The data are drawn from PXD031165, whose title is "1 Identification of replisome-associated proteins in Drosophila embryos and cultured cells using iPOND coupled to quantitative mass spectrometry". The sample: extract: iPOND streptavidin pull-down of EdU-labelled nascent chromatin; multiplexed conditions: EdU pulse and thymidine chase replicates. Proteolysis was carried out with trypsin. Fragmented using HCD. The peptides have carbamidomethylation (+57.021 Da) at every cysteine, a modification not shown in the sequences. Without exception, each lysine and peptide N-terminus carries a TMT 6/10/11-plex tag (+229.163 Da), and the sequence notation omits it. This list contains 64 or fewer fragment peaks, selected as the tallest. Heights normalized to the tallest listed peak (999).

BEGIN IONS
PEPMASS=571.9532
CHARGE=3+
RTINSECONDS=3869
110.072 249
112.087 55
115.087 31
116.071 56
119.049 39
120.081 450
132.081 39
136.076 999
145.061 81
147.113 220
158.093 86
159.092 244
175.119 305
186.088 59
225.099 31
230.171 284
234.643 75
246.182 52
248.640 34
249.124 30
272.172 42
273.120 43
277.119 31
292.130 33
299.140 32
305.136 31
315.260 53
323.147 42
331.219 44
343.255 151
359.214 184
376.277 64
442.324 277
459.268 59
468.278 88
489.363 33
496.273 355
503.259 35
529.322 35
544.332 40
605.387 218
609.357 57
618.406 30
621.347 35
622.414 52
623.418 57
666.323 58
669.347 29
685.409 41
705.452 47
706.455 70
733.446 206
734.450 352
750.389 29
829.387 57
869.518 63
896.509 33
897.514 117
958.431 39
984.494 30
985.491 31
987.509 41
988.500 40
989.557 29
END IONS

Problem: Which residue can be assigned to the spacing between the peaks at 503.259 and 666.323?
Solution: The difference is 163.064, which corresponds to tyrosine (Y), residue mass 163.063.

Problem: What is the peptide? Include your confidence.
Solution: EHIFEYYNVDR, 99%

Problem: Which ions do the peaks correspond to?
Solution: imm(Y) at 136.076; imm(F) at 120.081; b2 at 496.273; y1 at 175.119; whole tag at 230.171; imm(H) at 110.072; b1 at 359.214; a2 at 468.278; y1-NH3 at 158.093; y5 at 666.323; y6 at 829.387; b3 at 609.357; imm(R-NH3) at 112.087; a1 at 331.219; y2-NH3 at 273.120; y7 at 958.431; y4 at 503.259; b2²⁺ at 248.640; internal-FE at 277.119; internal-FE-CO at 249.124

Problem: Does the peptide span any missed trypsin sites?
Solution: No, none.